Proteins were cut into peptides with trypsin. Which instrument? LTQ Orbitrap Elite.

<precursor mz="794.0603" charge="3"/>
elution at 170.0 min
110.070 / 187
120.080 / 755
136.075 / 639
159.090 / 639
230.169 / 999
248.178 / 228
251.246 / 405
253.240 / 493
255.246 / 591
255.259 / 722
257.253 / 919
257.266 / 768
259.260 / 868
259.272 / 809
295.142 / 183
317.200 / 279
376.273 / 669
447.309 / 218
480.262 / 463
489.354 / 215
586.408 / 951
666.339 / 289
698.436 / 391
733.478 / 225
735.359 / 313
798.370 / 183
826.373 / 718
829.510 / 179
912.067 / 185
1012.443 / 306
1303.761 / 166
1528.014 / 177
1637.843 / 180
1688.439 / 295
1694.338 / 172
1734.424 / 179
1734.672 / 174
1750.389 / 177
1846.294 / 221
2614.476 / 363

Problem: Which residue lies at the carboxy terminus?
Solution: The residue is lysine (K).

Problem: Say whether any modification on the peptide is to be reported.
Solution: Yes, it bears a TMT 6/10/11-plex tag on the N-terminus, carbamidomethylation on C4 and a TMT 6/10/11-plex tag on K15.

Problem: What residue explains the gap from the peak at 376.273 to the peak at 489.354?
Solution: The spacing of 113.081 matches leucine or isoleucine (L/I), whose residue mass is 113.084.

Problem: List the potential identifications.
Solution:
1. [TMT6plex]-SYWC[Carbamidomethyl]WYAGEQSFPLK[TMT6plex] (prob. 99%)

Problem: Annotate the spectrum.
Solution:
mz,ion
376.273,y1
489.354,y2
586.408,y3
733.478,y4
317.200,b1
480.262,b2
666.339,b3
826.373,b4
1012.443,b5
798.370,a4
120.080,imm. F
136.075,imm. Y
159.090,imm. W
230.169,intact tag